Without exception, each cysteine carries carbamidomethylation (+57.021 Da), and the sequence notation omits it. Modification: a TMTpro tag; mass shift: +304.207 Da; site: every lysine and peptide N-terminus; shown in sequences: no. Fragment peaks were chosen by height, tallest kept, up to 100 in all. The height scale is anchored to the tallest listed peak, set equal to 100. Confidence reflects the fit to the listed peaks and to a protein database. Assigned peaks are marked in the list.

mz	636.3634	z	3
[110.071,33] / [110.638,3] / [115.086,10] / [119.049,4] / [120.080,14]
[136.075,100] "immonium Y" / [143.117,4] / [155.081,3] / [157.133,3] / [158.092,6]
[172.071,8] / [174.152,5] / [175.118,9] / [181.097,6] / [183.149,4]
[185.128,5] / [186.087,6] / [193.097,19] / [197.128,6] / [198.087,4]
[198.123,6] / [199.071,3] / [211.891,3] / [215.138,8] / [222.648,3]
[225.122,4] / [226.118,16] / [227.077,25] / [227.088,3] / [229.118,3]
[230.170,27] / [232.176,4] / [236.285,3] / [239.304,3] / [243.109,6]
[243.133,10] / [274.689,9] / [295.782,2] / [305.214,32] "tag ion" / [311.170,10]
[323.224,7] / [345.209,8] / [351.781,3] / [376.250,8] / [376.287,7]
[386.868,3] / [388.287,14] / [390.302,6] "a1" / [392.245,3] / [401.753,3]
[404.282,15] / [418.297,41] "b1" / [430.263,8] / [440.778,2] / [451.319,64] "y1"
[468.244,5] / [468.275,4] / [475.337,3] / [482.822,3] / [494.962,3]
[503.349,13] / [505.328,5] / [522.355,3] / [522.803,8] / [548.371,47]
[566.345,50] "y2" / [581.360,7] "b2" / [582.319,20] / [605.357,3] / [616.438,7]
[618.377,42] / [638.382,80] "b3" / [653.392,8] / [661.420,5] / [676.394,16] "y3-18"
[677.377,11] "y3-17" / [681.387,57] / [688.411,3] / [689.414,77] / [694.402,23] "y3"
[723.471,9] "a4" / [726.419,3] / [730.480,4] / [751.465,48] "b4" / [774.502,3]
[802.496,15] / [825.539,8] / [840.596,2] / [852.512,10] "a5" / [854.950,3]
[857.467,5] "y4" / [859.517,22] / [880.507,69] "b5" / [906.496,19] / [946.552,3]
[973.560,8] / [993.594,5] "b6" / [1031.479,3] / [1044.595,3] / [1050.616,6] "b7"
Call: LYGIELGYQDK - 99%
Elemental formula: C76[13C]14H141N15[15N]4O25; Explained intensity: 42%; Backbone bonds with an ion: 10 of 10; Measured neutral mass: 1906.068 Da; Termini: one end was not made by the enzyme

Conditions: Proteolysis was carried out with trypsin. Spectrometer: Orbitrap Exploris 480. The peak lists were processed by MaxQuant, which moves fragments of known charge to their 1+ m/z.